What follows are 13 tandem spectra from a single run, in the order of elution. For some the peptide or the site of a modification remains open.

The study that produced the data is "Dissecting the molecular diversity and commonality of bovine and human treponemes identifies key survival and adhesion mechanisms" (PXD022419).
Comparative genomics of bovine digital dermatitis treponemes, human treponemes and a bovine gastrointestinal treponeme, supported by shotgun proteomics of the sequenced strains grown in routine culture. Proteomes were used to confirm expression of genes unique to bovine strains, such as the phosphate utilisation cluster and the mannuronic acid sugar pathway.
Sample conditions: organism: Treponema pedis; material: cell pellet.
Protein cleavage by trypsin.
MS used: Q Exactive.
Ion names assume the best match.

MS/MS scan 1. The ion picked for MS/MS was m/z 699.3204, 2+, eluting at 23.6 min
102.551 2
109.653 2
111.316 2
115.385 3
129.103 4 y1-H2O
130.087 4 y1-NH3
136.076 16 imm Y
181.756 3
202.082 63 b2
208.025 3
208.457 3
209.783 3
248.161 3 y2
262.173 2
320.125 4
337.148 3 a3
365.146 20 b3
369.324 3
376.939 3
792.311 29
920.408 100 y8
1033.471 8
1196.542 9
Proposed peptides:
  SNYIPHSAEETK and a sodium ion in place of a proton (+21.982 Da), position not fixed by the fragments (prob. 40%)
  something else (prob. 60%)

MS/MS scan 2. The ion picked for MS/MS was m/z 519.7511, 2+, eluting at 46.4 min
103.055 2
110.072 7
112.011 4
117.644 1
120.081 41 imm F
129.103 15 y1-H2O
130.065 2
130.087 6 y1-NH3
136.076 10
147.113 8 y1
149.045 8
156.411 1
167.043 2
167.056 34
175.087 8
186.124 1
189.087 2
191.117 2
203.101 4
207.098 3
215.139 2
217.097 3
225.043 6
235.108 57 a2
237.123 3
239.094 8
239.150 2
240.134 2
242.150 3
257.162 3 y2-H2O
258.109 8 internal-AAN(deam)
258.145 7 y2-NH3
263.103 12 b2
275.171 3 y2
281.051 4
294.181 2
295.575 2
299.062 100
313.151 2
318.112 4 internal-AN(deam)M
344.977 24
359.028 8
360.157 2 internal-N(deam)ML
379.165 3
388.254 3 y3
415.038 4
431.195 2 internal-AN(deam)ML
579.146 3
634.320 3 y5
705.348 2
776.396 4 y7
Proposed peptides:
  DFAAN(deam)MLQK (prob. 90%)
Modifications: deamidation on N5 | Molecular formula: C45H71N11O15S

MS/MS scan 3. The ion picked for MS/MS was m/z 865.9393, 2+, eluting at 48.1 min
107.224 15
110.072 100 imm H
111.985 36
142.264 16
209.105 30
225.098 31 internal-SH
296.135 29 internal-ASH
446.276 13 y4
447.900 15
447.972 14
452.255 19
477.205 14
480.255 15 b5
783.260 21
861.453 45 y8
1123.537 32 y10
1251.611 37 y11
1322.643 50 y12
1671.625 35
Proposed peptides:
  IASHAQFN(deam)GMNLLTGR (prob. 45%)
  IASHAQFN(deam)GMNILTGR (prob. 45%)

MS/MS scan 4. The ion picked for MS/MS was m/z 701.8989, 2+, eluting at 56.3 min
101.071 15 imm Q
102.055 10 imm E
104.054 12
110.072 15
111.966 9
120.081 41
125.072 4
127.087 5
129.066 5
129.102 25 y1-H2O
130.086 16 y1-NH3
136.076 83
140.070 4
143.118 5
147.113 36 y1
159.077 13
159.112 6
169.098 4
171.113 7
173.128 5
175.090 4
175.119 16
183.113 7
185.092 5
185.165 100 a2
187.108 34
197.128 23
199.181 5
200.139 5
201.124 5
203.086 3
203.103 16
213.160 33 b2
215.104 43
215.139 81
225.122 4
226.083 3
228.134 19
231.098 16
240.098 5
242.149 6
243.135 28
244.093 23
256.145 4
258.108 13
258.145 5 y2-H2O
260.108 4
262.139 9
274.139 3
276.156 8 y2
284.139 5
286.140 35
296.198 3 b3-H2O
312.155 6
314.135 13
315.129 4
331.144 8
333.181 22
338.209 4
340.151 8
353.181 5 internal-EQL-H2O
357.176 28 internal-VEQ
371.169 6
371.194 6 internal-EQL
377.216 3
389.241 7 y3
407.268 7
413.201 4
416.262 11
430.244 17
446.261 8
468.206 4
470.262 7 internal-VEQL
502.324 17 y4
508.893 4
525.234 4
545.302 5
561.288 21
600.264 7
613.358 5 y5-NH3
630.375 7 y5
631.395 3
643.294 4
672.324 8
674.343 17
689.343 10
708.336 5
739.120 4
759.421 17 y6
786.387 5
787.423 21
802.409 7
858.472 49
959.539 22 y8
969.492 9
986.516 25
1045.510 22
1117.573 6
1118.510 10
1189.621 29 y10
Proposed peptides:
  VITETVEQLLEK picked at isotope +1 (prob. 99%)
Modifications: none | Molecular formula: C62H108N14O22

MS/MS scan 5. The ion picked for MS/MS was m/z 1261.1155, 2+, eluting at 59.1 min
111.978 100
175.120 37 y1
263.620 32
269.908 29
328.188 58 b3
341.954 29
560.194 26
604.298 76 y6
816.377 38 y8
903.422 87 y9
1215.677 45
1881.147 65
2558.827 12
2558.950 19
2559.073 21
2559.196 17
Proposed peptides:
  IVDLSADSNEEFVVVSPDSGAVDR picked at isotope +1 (prob. 60%)
  something else (prob. 40%)

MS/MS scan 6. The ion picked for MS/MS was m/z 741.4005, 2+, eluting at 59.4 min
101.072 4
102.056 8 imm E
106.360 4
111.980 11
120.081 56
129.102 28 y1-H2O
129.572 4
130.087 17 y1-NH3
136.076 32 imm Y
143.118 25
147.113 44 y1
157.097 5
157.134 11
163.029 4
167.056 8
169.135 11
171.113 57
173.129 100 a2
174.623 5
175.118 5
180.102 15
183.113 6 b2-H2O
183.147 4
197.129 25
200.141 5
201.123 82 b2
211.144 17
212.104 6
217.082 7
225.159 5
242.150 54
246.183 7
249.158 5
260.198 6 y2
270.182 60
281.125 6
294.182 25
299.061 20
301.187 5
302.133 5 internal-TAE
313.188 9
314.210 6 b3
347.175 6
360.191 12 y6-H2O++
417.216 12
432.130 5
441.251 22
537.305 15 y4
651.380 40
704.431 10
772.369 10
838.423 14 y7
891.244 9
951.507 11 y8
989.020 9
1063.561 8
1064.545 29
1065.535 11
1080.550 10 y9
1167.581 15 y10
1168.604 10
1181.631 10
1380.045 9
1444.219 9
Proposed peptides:
  SLISEITAENYLK picked at isotope +1 (prob. 99%)
Modifications: none | Molecular formula: C66H109N15O23

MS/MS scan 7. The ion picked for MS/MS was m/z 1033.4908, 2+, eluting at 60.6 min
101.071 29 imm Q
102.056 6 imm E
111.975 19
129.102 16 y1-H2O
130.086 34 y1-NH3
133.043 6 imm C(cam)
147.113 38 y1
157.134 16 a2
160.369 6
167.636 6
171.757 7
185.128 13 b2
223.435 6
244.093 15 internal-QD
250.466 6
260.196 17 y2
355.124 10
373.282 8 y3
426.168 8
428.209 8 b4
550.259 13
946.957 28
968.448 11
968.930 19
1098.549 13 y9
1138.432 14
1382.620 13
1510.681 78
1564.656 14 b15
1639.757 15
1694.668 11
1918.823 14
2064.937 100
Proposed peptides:
  ALQDGAPAEDTAC(cam)IEELLK plus a sodium ion in place of a proton (+21.982 Da), site not determined (prob. 40%)
  something else (prob. 60%)

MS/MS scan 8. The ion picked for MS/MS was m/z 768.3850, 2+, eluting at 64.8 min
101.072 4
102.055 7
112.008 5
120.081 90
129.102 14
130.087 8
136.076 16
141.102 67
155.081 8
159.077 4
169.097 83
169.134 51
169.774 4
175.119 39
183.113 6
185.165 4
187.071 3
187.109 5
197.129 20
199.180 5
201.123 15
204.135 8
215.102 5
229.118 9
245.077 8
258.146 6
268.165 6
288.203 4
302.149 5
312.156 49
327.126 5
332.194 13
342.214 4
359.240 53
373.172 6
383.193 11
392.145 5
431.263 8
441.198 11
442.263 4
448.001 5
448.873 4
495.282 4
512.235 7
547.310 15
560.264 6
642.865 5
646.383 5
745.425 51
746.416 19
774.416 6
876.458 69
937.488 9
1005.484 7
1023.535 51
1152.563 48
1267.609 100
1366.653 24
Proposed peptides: unassigned

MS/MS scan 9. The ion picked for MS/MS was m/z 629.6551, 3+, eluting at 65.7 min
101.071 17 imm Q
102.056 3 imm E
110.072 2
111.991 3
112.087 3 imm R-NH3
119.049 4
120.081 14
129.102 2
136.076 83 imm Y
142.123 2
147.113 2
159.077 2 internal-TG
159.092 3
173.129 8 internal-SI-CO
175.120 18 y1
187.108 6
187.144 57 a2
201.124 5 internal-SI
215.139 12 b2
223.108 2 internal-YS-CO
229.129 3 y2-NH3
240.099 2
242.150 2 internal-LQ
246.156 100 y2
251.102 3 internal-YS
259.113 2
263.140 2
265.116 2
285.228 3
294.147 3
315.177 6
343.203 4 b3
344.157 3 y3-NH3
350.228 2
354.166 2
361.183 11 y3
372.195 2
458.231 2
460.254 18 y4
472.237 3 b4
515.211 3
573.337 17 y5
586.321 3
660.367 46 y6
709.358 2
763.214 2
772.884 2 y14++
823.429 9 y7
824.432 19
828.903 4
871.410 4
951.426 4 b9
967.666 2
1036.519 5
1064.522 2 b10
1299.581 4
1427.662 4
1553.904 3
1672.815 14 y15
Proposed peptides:
  TLQELADTGLYSIVDAR, carrying a sodium ion in place of a proton (+21.982 Da) at an undetermined site (prob. 90%)

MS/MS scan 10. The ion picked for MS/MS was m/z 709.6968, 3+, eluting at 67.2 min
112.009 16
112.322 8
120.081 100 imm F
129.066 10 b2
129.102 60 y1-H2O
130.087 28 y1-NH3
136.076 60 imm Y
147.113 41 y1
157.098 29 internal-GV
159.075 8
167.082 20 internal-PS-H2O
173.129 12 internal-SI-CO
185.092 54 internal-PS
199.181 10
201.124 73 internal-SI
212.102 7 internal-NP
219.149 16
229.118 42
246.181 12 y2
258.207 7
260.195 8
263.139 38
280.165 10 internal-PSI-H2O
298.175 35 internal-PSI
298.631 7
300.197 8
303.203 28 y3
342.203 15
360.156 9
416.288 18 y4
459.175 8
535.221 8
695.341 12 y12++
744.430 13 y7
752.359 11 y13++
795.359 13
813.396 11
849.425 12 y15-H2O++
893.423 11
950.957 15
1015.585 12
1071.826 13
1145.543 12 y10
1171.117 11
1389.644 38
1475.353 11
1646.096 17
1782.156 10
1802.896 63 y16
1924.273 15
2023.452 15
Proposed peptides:
  AGVPSIVNPFDTYAQEIGVK with a sodium ion in place of a proton (+21.982 Da) (unlocalised) (prob. 90%)

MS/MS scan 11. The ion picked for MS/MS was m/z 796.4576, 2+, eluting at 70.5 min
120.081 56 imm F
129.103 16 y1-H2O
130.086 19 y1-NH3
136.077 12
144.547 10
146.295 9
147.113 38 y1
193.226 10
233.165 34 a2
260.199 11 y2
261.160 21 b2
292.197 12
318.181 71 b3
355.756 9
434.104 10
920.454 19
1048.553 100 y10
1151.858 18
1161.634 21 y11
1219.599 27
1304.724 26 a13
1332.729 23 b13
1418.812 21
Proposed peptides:
  IFGILPEAEAVGLIK, carrying a sodium ion in place of a proton (+21.982 Da) at an undetermined site (prob. 40%)
  something else (prob. 60%)

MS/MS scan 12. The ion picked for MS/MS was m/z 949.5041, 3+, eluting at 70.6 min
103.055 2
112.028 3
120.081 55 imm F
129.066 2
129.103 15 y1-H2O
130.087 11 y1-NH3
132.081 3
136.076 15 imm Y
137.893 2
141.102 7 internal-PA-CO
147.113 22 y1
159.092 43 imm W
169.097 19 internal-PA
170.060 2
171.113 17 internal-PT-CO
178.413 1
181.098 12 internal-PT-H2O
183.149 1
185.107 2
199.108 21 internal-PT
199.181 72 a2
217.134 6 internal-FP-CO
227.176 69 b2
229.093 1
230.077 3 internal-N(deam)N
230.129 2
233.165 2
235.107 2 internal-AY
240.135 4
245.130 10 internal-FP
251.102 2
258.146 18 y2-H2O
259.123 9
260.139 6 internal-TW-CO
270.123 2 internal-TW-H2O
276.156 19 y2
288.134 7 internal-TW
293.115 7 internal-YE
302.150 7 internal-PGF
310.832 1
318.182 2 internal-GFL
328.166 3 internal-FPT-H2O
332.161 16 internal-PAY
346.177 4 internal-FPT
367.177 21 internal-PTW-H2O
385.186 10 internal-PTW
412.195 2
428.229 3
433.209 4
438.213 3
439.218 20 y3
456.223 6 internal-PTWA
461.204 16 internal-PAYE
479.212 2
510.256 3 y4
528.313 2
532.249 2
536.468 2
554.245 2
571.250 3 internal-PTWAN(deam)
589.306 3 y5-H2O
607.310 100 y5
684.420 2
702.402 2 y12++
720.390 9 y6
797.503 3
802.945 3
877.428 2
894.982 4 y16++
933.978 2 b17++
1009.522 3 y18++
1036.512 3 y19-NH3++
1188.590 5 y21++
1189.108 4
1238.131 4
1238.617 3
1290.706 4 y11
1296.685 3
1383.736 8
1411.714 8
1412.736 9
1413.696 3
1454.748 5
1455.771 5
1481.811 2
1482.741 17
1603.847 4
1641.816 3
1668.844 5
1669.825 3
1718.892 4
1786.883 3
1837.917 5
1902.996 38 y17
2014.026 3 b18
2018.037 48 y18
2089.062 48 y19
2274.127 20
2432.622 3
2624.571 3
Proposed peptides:
  ILFPTWAN(deam)NANAEIRPGFLIPAYEK (prob. 50%)
  ILFPTWANN(deam)ANAEIRPGFLIPAYEK (prob. 40%)
  ILFPTWANNAN(deam)AEIRPGFLIPAYEK (prob. 5%)

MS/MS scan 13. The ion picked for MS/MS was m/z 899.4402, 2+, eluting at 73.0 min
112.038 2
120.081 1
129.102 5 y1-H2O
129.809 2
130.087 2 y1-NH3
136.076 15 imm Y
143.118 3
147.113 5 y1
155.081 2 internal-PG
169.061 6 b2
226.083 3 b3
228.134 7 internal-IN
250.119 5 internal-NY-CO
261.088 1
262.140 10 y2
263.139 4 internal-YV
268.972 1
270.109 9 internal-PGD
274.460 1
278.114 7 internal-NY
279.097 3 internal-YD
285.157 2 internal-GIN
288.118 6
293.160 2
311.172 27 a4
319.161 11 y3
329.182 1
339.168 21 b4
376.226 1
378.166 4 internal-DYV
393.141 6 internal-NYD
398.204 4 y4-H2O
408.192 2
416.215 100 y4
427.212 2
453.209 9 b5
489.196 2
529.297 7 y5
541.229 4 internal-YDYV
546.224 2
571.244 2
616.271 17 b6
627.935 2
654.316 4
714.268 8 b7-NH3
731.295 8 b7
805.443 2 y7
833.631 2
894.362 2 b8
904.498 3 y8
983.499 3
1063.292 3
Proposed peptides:
  AN(-nh3)GINYDYVYLIPGDK (prob. 75%)
  something else (prob. 25%)